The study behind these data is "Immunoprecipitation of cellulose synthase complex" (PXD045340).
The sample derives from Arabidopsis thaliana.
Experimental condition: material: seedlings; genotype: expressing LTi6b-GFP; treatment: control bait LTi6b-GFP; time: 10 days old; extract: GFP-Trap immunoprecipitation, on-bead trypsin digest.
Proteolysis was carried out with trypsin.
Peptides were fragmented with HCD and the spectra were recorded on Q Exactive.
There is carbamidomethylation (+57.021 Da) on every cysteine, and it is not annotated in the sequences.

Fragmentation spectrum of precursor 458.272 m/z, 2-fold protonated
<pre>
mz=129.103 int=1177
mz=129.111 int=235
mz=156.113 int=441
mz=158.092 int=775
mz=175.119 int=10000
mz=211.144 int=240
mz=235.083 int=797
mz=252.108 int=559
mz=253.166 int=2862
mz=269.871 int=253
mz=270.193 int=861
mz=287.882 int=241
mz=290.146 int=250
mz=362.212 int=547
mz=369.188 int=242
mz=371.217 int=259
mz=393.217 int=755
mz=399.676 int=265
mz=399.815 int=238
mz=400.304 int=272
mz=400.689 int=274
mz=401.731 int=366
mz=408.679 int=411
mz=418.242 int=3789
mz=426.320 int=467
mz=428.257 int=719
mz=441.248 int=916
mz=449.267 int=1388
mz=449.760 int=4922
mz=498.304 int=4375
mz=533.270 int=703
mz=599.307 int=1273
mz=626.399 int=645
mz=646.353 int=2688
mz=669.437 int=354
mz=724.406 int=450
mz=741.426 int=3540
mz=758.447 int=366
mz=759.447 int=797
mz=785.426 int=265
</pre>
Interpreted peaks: y1 = 175.119, y2 = 290.146, y3 = 418.242, y4 = 533.270, y5 = 646.353, y6^2 = 401.731, b2 = 270.193, b4 = 498.304, b5 = 626.399, b6 = 741.426, b6^2 = 371.217, y1-NH3 = 158.092, y6-NH3 = 785.426, y6-NH3^2 = 393.217, b2-NH3 = 253.166, b6-NH3 = 724.406, b6-H2O^2 = 362.212, precursor-H2O^2 = 449.267, precursor-NH3^2 = 449.760
Rank 1: LRLDKDR, high, 99%
PTMs: none | Elemental formula: C38H70N14O12 | Intensity explained: 79% | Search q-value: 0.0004